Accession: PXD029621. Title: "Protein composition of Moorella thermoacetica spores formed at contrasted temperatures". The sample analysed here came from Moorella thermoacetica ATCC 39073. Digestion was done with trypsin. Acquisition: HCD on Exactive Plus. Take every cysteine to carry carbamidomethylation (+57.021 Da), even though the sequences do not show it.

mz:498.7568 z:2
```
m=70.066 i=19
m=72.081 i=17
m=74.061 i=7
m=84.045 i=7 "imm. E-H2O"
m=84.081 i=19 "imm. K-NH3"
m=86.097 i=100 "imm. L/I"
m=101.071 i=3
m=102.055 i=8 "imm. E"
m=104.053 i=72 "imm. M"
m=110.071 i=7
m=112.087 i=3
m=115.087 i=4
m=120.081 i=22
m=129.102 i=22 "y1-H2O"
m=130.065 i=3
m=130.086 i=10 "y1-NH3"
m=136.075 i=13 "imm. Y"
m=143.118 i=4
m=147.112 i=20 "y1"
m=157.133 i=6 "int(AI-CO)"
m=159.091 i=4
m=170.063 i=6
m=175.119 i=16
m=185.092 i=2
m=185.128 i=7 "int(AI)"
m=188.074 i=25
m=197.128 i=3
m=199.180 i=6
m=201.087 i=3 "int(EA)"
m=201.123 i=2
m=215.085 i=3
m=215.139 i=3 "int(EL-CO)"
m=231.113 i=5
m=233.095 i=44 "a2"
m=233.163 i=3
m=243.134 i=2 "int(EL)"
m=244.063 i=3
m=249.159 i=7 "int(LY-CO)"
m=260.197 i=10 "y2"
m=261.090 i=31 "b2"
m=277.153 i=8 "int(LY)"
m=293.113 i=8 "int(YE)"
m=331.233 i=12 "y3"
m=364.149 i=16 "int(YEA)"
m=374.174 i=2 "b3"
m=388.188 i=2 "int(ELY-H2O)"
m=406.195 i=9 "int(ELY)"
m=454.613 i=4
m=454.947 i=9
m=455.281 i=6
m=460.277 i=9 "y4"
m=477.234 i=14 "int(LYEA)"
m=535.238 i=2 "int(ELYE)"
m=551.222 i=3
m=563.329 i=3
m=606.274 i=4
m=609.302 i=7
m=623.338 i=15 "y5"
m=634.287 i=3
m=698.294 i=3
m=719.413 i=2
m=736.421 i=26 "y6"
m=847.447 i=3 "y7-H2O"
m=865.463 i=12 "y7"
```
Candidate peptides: {"MELYEAIK": "high"}
Calculated monoisotopic mass: 995.4998 Da
Share of listed intensity explained: 71%
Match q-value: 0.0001
Precursor neutral mass: 995.499 Da
Residues the ladder does not order: none